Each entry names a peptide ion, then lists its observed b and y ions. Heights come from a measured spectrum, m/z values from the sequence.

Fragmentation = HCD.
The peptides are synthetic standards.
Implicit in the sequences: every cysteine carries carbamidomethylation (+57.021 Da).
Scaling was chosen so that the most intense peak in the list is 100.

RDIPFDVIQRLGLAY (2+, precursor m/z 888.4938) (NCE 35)
253.118 10 y2
272.135 60 b2
385.219 30 b3
620.844 20 b10(2+)
744.367 100 b6
797.957 20 b14(2+)
843.436 20 b7
956.520 10 b8
1032.620 70 y9
1391.768 30 y12
1504.852 20 y13

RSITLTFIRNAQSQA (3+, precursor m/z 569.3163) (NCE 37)
218.114 5 y2
305.146 6 y3
336.706 4 b6(2+)
357.224 10 b3
458.272 32 b4
544.832 24 b9(2+)
571.356 38 b5
601.854 35 b10(2+)
637.372 47 b11(2+)
672.404 28 b6
701.402 100 b12(2+)
744.918 21 b13(2+)
775.420 5 y14(2+)
808.947 6 b14(2+)
819.472 16 b7
932.556 6 b8

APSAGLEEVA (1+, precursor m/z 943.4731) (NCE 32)
169.097 16 b2
256.129 30 b3
384.188 29 b5
497.272 51 b6
626.314 53 b7
755.357 100 b8
854.425 46 b9

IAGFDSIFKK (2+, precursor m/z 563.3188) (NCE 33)
147.113 11 y1
185.128 40 b2
242.150 13 b3
275.208 14 y2
369.213 1 y6(2+)
422.276 26 y3
442.747 9 y7(2+)
471.258 24 y8(2+)
504.245 1 b5
506.777 35 y9(2+)
535.360 6 y4
591.277 4 b6
622.392 21 y5
737.419 33 y6
884.488 14 y7
941.509 100 y8
1012.546 77 y9